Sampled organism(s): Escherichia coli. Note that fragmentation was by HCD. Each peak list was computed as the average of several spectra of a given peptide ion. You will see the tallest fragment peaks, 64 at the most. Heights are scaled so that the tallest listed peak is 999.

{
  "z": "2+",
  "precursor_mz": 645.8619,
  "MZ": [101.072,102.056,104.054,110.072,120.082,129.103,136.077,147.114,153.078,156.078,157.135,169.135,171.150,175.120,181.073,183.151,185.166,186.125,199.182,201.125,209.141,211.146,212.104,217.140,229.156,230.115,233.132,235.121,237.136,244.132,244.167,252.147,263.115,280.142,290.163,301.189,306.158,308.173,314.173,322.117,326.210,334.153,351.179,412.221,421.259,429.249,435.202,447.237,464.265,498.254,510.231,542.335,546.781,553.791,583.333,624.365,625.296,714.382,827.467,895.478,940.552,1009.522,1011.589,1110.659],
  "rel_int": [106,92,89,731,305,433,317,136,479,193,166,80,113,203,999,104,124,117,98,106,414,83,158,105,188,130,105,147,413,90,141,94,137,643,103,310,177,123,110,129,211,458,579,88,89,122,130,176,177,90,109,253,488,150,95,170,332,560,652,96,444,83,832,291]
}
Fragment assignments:
y1 +K	147.11
y2 +P	244.17
y3 +G	301.19
y4 +Q	429.25
y5 +L	542.34
y7 +GD	714.38
y8 +L	827.47
y9 +I	940.55
y10 +A	1011.59
y11 +V	1110.66
b1 +[Carbamyl]-H	181.07
b2 +V	280.14
b3 +A	351.18
b4 +I	464.27
y1-H2O	129.10
y4-NH3	412.22
a1	153.08
a2	252.15
Imm-Q	101.07
Imm-H	110.07
Match: [Carbamyl]-HVAILGDLQGPK [99%]
Mods: carbamylation on the N-terminus
Monoisotopic mass: 1289.7092 Da
Explained intensity: 52%
Cleavages seen: 10 of 11
Organism: Escherichia coli
Residues whose order the peaks leave open: G6-D7